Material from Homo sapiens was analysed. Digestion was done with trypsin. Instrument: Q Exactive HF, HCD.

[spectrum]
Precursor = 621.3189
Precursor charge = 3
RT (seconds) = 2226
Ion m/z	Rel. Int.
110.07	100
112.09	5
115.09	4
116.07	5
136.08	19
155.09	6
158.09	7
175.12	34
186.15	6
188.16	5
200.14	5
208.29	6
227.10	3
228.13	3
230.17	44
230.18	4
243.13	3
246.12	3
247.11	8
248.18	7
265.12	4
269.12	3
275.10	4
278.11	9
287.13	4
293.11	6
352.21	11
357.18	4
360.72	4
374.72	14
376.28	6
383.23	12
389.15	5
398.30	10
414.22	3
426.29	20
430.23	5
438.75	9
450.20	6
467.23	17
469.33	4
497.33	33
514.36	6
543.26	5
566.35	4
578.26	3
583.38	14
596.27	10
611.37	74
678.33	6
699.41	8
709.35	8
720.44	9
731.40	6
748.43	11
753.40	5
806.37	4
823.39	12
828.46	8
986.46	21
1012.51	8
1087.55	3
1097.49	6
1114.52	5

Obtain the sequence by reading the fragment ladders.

The precursor at m/z 621.3189 with charge 3+ has a neutral mass of 1860.935 Da.

Beginning at water plus a proton (19.018), read the y ions from the C-terminus:
y1 175.12: +156.10 = R
y3 467.23: +292.11 = possibly E + Y
y4 596.27: +129.04 = E
y5 709.35: +113.08 = L/I
y6 823.39: +114.04 = N
y7 986.46: +163.07 = Y
y8 1114.52: +128.06 = Q
Delta (MH+ - last y): 747.42 = a gap, left open

In the b series, reading runs from the N-terminus and begins at a proton (1.007):
b2 426.29: +425.28 = possibly P + V, after taking off the terminal +229.16
b3 497.33: +71.04 = A
b4 611.37: +114.04 = N
b5 748.43: +137.06 = H

So far the sequence reads [gap 425.28]ANHQYNLE[gap 292.11]R, with masses in place of the unread parts. Each L may be isoleucine.

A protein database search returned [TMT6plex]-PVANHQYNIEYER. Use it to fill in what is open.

Gap 425.28 -> [TMT6plex]-PV (425.284)
Gap 292.11 -> YE (292.106)
Calculated mass 1860.932 Da; observed 1860.935 Da.

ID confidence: 0.99
Ion assignments: 175.12 y1, 467.23 y3, 596.27 y4, 709.35 y5, 823.39 y6, 986.46 y7, 1114.52 y8, 426.29 b2, 497.33 b3, 611.37 b4, 748.43 b5, 374.72 b5^2, 438.75 b6^2, 158.09 y1-NH3, 287.13 y2-NH3, 450.20 y3-NH3, 578.26 y4-H2O, 806.37 y6-NH3, 1097.49 y8-NH3, 731.40 b5-NH3, 430.23 b6-NH3^2, 398.30 a2, 469.33 a3, 583.38 a4, 720.44 a5, 200.14 NI-CO internal, 228.13 NI internal, 243.13 IE internal, 265.12 EY-CO internal, 275.10 EY-H2O internal, 278.11 YN internal, 293.11 EY internal, 357.18 NIE internal, 110.07 Imm-H, 112.09 Imm-R-NH3, 136.08 Imm-Y, 230.17 intact tag